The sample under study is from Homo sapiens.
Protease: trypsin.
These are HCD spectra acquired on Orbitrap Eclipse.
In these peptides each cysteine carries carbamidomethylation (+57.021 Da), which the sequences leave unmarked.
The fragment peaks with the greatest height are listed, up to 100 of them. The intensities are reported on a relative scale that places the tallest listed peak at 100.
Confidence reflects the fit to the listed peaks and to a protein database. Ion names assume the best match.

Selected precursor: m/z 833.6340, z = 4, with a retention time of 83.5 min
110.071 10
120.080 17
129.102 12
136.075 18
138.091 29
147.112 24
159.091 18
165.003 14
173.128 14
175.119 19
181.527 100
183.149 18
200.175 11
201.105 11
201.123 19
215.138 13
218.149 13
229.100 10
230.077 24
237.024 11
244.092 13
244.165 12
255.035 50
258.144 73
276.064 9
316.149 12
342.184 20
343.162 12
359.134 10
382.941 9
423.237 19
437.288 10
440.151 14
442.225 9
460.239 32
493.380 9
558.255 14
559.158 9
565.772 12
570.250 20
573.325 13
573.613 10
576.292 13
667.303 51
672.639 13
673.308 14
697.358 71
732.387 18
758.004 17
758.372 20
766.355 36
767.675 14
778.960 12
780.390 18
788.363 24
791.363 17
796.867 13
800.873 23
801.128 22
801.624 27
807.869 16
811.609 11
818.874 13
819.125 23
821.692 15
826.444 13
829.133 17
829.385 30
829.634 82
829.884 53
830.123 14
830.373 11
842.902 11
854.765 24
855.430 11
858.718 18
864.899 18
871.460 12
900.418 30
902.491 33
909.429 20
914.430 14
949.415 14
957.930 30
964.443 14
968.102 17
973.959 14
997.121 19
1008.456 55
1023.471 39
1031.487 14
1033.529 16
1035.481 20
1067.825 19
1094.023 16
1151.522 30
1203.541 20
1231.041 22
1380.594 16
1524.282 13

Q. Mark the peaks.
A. 147.112: y1 +K, 218.149: y2 +A, 732.387: y7, 423.237: y8²⁺ +I, 902.491: y9 +G, 1033.529: y10 +M, 791.363: y14²⁺, 864.899: y15²⁺ +F, 900.418: y16²⁺ +A, 957.930: y17²⁺ +D, 1008.456: y18²⁺ +T, 672.639: y18³⁺, 767.675: y21³⁺ +DGL, 1231.041: y22²⁺ +C, 858.718: y23³⁺ +L, 800.873: y29⁴⁺, 229.100: b2 +MP, 342.184: b3 +L, 558.255: b5 +TD, 758.372: b7 +SI, 871.460: b8 +L, 1031.487: b9 +C, 1203.541: b11 +DG, 129.102: y1-H2O, 201.123: y2-NH3, 949.415: y17-NH3²⁺, 201.105: a2, 829.133: precursor-H2O⁴⁺, 829.385: precursor-NH3⁴⁺, 316.149: int(DSI), 343.162: int(ENV), 110.071: immonium H, 120.080: immonium F, 801.128: y29⁴⁺ M+1, 829.634: precursor-NH3⁴⁺ M+1, 829.884: precursor-NH3⁴⁺ M+2

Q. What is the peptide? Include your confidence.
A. MPLTDSILCDGLTDAFHNCHMGITAENVAK (confidence 99%)